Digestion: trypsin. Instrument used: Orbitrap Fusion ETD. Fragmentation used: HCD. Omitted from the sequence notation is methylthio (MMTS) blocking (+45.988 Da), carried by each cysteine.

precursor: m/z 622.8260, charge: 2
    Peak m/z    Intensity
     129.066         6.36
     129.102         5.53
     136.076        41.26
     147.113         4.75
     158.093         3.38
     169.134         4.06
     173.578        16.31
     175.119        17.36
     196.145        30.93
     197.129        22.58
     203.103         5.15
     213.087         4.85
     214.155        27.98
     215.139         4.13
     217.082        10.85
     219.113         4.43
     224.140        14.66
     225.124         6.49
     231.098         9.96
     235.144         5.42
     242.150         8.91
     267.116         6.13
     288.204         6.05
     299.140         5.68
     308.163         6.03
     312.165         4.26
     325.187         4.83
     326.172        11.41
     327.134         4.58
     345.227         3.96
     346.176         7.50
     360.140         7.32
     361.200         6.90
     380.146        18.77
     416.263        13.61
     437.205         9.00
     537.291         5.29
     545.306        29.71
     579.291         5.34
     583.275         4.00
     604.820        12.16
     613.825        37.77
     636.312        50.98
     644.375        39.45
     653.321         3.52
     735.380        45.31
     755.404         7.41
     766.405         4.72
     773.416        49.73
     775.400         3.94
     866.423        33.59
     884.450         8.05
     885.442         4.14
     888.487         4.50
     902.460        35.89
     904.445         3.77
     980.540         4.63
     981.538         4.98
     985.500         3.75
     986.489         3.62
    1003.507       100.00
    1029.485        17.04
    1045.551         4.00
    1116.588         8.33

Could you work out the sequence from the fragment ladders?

The precursor ion at m/z 622.8260 carries charge 2+, so its neutral mass is 1243.637 Da.

y ladder, read from the C-terminal end, beginning with water plus a proton (19.018):
y1 175.119: +156.101 = R
y2 288.204: +113.085 = L/I
y3 416.263: +128.059 = Q
y4 545.306: +129.043 = E
y5 644.375: +99.069 = V
y6 773.416: +129.041 = E
y7 902.460: +129.044 = E
y8 1003.507: +101.047 = T
y9 1116.588: +113.081 = L/I
From: last y ion; to: whole peptide (MH+); difference: 128.06 = Q

It matches QLTEEVEQLR, which is 1243.641 Da by calculation. Caveat: nothing in these steps tells L from I.

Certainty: high, 99%
Identified fragments:
m/z 158.093: y1-NH3
m/z 175.119: y1
m/z 197.129: int(LT-H2O)
m/z 203.103: int(TE-CO)
m/z 213.087: int(TE-H2O)
m/z 214.155: a2
m/z 215.139: int(LT)
m/z 224.140: b2-H2O
m/z 225.124: b2-NH3
m/z 231.098: int(TE)
m/z 242.150: b2
m/z 288.204: y2
m/z 325.187: b3-H2O
m/z 326.172: b3-NH3
m/z 360.140: int(TEE)
m/z 416.263: y3
m/z 545.306: y4
m/z 583.275: b5-H2O
m/z 613.825: p-H2O 2+
m/z 644.375: y5
m/z 755.404: y6-H2O
m/z 773.416: y6
m/z 884.450: y7-H2O
m/z 885.442: y7-NH3
m/z 902.460: y7
m/z 985.500: y8-H2O
m/z 986.489: y8-NH3
m/z 1003.507: y8
m/z 1116.588: y9
Probable second peptide in the scan: TDYMVGSYGPR, charge 2, m/z 623.28; its peaks: b2 217.082, b3 380.146, y5 579.291, y6 636.312, y7 735.380, y8 866.423, y9 1029.485